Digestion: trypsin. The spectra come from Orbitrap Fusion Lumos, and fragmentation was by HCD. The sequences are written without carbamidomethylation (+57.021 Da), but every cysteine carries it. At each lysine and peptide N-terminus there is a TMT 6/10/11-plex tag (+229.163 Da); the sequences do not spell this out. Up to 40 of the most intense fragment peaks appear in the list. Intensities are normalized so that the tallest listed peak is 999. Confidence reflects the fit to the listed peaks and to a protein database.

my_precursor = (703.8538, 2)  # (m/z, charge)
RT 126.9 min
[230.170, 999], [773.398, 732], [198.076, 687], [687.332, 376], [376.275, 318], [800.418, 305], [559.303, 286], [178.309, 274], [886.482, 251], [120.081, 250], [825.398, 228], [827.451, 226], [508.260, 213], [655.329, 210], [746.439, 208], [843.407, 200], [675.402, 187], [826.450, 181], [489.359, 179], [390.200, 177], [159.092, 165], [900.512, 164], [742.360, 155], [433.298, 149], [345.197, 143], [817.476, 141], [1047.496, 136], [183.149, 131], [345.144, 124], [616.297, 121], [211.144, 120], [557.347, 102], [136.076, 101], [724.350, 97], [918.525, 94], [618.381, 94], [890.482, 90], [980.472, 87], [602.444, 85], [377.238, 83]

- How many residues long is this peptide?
  It has 10 residues.

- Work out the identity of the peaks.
  b1 +D 345.20 | b2 +Y 508.26 | b3 +F 655.33 | b4 +S 742.36 | b5 +T 843.41 | b7 +FG 1047.50 | b4-H2O 724.35 | b5-H2O 825.40 | F immonium 120.08 | Y immonium 136.08 | whole tag 230.17

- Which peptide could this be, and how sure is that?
  DYFSTFGEVL, 99%